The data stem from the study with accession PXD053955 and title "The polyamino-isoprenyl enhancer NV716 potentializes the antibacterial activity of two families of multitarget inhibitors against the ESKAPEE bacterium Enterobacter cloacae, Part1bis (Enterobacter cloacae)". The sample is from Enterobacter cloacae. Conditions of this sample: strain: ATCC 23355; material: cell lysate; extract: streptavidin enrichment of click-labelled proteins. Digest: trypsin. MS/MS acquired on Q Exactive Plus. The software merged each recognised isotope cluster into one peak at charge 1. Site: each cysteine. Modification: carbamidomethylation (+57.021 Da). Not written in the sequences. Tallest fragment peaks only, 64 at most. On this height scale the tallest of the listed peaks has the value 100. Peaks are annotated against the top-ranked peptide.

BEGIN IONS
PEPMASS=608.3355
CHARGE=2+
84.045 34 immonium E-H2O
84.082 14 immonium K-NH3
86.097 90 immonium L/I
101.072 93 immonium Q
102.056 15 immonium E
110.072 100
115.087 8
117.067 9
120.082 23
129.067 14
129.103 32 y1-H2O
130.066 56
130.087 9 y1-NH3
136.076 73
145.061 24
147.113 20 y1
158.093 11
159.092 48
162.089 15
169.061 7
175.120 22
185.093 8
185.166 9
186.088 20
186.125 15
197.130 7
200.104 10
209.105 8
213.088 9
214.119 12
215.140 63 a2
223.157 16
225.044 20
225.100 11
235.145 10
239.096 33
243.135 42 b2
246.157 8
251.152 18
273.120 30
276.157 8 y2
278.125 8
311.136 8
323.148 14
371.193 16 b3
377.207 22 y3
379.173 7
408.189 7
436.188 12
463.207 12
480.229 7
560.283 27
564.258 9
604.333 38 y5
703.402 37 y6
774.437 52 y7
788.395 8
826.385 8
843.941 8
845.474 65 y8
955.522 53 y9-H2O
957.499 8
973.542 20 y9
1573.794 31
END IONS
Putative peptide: LEQAAVNITEK, probability 99%
Modified residues: none
Molecular formula: C52H90N14O19
Monoisotopic mass: 1214.6507 Da
Precursor error: +4.8 ppm
Intensity explained: 47%
Backbone bonds with an ion: 8 of 10
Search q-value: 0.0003
Protein: Sugar phosphorylase (HWQ14_15310, A0A7H8UKW1)
Protein positions: 29-39
Organism: Enterobacter cloacae
Order not fixed by the main ion series: L1-E2, N7-I8